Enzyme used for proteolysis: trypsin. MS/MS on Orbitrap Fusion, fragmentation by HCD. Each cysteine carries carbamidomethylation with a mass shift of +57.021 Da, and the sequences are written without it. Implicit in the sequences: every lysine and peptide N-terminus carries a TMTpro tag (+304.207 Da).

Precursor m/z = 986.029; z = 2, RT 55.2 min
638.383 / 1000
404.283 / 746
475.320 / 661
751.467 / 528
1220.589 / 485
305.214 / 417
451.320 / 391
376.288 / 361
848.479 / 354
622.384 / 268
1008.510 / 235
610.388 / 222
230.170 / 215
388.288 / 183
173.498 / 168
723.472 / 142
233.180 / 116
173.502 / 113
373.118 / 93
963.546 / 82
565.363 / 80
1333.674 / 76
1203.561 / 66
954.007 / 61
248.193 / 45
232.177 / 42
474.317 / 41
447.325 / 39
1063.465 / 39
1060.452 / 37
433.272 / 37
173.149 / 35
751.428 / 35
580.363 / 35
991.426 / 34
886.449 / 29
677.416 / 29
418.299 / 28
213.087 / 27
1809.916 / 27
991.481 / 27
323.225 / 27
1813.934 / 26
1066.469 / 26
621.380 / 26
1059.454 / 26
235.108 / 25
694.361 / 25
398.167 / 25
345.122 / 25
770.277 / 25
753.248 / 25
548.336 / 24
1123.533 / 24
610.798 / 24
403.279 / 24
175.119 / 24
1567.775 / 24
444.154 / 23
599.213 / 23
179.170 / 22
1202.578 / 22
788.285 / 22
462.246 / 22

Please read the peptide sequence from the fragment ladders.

The precursor appears at m/z 986.029 with charge 2+; its neutral mass is 1970.043 Da.

y series, C-terminal residue first, counted from water plus a proton (19.018):
y1 451.320: +432.302 = K(+304.21)
y2 565.363: +114.043 = N
y3 622.384: +57.021 = G
y4 751.428: +129.044 = E
y5 848.479: +97.051 = P
y6 1008.510: +160.031 = C(+57.02)
y7 1123.533: +115.023 = D
y8 1220.589: +97.056 = P
y9 1333.674: +113.085 = L/I
y11 1567.775: +234.101 = a gap that fits A + Y, or F + S, or H + P (order open)
Intact peptide (MH+) less the final y ion: 403.28 = V with the terminal +304.21

b fragments, read from the N-terminus, starting with one proton (1.007):
b1 404.283: +403.276 = V with the terminal +304.21
b2 475.320: +71.037 = A
b3 638.383: +163.063 = Y
b4 751.467: +113.084 = L/I
b6 963.546: +212.079 = a gap that fits D + P (order open)

VAYLPDCPEGNK, calculated mass 1970.043 Da, is the peptide that was matched. The ladders do not distinguish L from I.

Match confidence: 99%
Peak assignments: b3 = 638.383, b1 = 404.283, b2 = 475.320, b4 = 751.467, y8 = 1220.589, intact tag = 305.214, y1 = 451.320, a1 = 376.288, y5 = 848.479, y3 = 622.384, y6 = 1008.510, a3 = 610.388, a4 = 723.472, internal-PDC = 373.118, b6 = 963.546, y2 = 565.363, y9 = 1333.674, y8-NH3 = 1203.561, a2 = 447.325, y4 = 751.428, internal-PD = 213.087, y6-NH3 = 991.481, internal-AY = 235.108, internal-PEGN = 398.167, y2-NH3 = 548.336, y7 = 1123.533, y8(2+) = 610.798, y11 = 1567.775, internal-CPEG = 444.154, internal-PDCPE = 599.213, y8-H2O = 1202.578